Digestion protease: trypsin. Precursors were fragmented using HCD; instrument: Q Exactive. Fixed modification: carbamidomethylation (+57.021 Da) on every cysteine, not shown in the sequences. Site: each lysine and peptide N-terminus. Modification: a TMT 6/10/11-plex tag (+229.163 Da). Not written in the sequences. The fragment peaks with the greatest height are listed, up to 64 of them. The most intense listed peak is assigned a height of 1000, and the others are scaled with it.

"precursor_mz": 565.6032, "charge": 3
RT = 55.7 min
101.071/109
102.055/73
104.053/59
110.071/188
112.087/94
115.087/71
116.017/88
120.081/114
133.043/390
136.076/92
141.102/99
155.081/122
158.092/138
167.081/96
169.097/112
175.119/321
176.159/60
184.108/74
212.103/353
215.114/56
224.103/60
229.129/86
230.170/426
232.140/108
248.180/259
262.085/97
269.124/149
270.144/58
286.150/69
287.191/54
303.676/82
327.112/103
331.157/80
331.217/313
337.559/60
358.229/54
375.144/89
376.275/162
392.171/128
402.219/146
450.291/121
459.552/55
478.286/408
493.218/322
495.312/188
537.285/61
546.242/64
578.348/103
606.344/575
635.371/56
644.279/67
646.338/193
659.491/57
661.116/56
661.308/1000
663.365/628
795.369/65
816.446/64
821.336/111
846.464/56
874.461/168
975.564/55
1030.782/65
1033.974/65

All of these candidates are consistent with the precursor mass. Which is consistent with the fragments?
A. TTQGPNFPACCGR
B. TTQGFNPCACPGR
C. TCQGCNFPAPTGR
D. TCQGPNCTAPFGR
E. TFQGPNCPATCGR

Candidate E, TFQGPNCPATCGR.

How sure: 0.99
Annotated peaks: 101.07 = Imm-Q, 112.09 = Imm-R-NH3, 120.08 = Imm-F, 133.04 = Imm-C(cam), 141.10 = internal-PA-CO, 155.08 = internal-GP, 158.09 = y1-NH3, 169.10 = internal-PA, 175.12 = y1, 184.11 = internal-PN-CO, 212.10 = internal-PN, 215.11 = y2-NH3, 230.17 = whole tag, 232.14 = y2, 262.09 = internal-TC, 269.12 = internal-GPN, 270.14 = internal-PAT, 331.16 = y6^2, 331.22 = b1, 375.14 = y3-NH3, 392.17 = y3, 450.29 = a2, 478.29 = b2, 493.22 = y4, 546.24 = y5-H2O, 578.35 = a3, 606.34 = b3, 635.37 = a4, 644.28 = y6-NH3, 646.34 = b4-NH3, 661.31 = y6, 663.37 = b4, 821.34 = y7, 846.46 = a6, 874.46 = b6